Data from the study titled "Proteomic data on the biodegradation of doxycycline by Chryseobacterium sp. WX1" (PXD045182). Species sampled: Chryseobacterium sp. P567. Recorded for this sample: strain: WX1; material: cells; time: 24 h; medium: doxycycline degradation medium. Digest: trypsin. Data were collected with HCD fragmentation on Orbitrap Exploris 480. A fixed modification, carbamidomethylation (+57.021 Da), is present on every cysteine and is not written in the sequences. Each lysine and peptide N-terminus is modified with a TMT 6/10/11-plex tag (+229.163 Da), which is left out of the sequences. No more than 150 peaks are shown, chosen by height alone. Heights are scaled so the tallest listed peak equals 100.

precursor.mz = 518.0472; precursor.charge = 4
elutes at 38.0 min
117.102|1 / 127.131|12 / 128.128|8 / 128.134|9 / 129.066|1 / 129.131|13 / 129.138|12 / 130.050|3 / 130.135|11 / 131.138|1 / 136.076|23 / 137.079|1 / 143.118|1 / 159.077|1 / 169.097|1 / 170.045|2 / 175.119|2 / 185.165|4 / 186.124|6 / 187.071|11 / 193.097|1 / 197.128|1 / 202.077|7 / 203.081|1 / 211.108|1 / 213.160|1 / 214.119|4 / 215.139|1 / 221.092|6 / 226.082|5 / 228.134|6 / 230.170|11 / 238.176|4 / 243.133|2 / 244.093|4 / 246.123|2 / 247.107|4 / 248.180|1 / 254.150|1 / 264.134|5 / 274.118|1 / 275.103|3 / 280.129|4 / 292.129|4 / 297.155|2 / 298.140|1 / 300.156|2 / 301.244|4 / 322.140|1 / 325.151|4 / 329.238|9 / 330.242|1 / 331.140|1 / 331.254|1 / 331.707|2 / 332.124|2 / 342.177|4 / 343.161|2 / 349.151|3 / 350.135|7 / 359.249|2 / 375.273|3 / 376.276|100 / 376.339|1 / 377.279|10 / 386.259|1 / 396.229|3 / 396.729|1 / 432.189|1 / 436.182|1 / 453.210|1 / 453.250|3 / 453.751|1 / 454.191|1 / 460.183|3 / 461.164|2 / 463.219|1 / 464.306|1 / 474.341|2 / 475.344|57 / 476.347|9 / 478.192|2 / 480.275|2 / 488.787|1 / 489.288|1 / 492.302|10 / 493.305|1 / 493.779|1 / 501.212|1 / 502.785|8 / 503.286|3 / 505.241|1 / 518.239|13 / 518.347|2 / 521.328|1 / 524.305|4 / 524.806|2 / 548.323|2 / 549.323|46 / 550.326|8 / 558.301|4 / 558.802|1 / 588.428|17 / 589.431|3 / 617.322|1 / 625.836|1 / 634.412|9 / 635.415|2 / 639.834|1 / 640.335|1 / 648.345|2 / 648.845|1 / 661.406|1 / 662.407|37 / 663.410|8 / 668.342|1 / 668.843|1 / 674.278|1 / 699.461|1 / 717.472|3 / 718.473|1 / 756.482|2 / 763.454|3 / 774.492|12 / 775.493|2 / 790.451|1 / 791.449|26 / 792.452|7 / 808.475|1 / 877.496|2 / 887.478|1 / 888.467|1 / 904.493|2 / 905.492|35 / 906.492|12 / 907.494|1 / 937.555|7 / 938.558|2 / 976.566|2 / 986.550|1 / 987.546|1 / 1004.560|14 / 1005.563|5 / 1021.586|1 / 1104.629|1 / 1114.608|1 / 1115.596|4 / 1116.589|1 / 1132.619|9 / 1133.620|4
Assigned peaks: y1 +K 376.276, y2 +V 475.344, y2^2+ 238.176, y3 +L 588.428, y4 +E 717.472, y5 +G 774.492, y6 +Y 937.555, b1 +V 329.238, b2 +Y 492.302, b3 +G 549.323, b4 +L 662.407, b5 +E 791.449, b6 +N 905.492, b7 +V 1004.560, b8 +Q 1132.619, y1-NH3 359.249, y4-H2O 699.461, y5-H2O 756.482, y7-H2O^2+ 524.305, b6-H2O 887.478, b6-NH3 888.467, b7-H2O 986.550, b8-H2O 1114.608, b8-NH3 1115.596, a1 301.244, a2 464.306, a3 521.328, a4 634.412, a5 763.454, a6 877.496, a7 976.566, a8 1104.629, int GE-CO 159.077, int LV-CO 185.165, int NV-CO 186.124, int GE 187.071, int YG-CO 193.097, int LV 213.160, int NV 214.119, int LE-CO 215.139, int YG 221.092, int EN-H2O 226.082, int VQ 228.134, int LE 243.133, int EN 244.093, int QY-CO 264.134, int QY 292.129, int GLE 300.156, int ENV-H2O 325.151, int YGE-H2O 332.124, int NVQ 342.177, int ENV 343.161, int QYG 349.151, int YGE 350.135, int YGLE 463.219, int QYGE 478.192, int NVQY 505.241, imm. Y 136.076, whole tag 230.170, reporter ion 127.131, reporter ion 128.128, reporter ion 128.134, reporter ion 129.131, reporter ion 129.138, reporter ion 130.135, reporter ion 131.138, imm. Y M+1 137.079, b1 M+1 330.242, y1 M+1 377.279, y2 M+1 476.347, b2 M+1 493.305, y7-H2O^2+ M+1 524.806, b3 M+1 550.326, y3 M+1 589.431, a4 M+1 635.415, b4 M+1 663.410, y4 M+1 718.473, y5 M+1 775.493, b5 M+1 792.452, b6 M+1 906.492, b6 M+2 907.494, y6 M+1 938.558, b7-H2O M+1 987.546, b7 M+1 1005.563, b8 M+1 1133.620
Leading candidate: VYGLENVQYGELVK
Posterior probability: 99%
Mods: only the fixed ones
Elemental formula: C90[13C]8H155N19[15N]2O27
Matched intensity: 85%